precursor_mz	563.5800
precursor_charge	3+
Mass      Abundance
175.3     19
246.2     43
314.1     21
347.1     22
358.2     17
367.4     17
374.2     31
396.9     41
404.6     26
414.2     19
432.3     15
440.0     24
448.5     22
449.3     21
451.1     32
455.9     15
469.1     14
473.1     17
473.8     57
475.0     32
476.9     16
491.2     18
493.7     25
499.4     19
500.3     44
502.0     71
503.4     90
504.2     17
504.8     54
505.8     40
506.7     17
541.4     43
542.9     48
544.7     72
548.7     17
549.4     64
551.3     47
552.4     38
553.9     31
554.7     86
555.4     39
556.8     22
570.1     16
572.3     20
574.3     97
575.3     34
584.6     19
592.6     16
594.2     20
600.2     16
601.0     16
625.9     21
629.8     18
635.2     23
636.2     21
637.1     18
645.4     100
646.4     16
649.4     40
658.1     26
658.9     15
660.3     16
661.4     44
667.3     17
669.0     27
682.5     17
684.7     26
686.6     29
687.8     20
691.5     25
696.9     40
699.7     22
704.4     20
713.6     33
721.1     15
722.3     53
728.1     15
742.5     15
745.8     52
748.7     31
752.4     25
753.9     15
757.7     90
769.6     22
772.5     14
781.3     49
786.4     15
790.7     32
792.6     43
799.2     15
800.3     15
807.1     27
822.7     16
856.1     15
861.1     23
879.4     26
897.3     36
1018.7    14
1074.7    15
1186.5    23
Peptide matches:
1. SSAPGSTS(ph)AAFAAEQAR (confidence 55%)
2. SS(ph)APGSTSAAFAAEQAR (confidence 20%)
3. S(ph)SAPGSTSAAFAAEQAR (confidence 15%)
4. SSAPGS(ph)TSAAFAAEQAR (confidence 5%)
Marked peaks (top candidate): 246.2: b3 or y2, 374.2: y3, 396.9: y7(2+), 432.3: y8(2+), 473.8: b11-H3PO4(2+), 503.4: y4, 504.2: y4 iso1, 549.4: b12-H2O(2+), 551.3: y10(2+), 574.3: y5, 575.3: y5 iso1, 645.4: y6, 646.4: y6 iso1, 649.4: b14-H2O(2+), 713.6: b15-H2O(2+) or y14-H2O(2+), 722.3: y14(2+) or b15(2+), 752.4: y16-H3PO4(2+), 757.7: y15(2+) or b16(2+), 879.4: b10-H2O, 897.3: b10, 1186.5: b13

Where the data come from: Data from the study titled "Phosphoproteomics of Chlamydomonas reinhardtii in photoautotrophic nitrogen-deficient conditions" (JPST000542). Recorded for this sample: organism: Chlamydomonas reinhardtii; material: cells; genotype: tar1-1 mutant; medium: photoautotrophic, nitrogen-deficient, air with 5% CO2. For digestion, trypsin was used. The mass spectrometer was LTQ Orbitrap. Expect fragment mass errors of up to 0.5 m/z.